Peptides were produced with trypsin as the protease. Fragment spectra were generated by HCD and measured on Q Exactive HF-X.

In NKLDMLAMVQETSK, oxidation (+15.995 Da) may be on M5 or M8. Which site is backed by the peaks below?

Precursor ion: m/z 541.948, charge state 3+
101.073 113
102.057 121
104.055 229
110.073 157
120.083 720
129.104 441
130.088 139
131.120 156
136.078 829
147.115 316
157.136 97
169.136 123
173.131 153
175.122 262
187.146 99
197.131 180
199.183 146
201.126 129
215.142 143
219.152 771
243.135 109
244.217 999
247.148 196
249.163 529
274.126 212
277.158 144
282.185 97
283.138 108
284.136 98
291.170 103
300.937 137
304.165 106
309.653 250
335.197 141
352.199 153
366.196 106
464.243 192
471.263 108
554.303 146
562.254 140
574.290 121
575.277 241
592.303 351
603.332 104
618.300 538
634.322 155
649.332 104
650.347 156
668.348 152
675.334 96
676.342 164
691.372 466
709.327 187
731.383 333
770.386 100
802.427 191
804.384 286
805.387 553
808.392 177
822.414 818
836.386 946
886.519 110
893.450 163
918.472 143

Position of the modification: M5. Written out: NKLDM[Oxidation]LAMVQETSK. When tested against b5 at 618.300, b6 at 731.383 and y7 at 822.414, the placement at M5 holds and the placement at M8 does not.

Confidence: firm
Labelled peaks: y7 (822.41), y7-17 (805.39), b5 (618.30), y6 (691.37), y1-18 (129.10), y5 (592.30), b6 (731.38), y1 (147.12), b5(2+) (309.65), y5-17 (575.28), immonium M (104.06), y4 (464.24), b7 (802.43), y8 (893.45), b5-64 (554.30), y3 (335.20), y1-17 (130.09), y5-18 (574.29), immonium E (102.06), immonium Q (101.07), b4 (471.26), b6(2+) (366.20)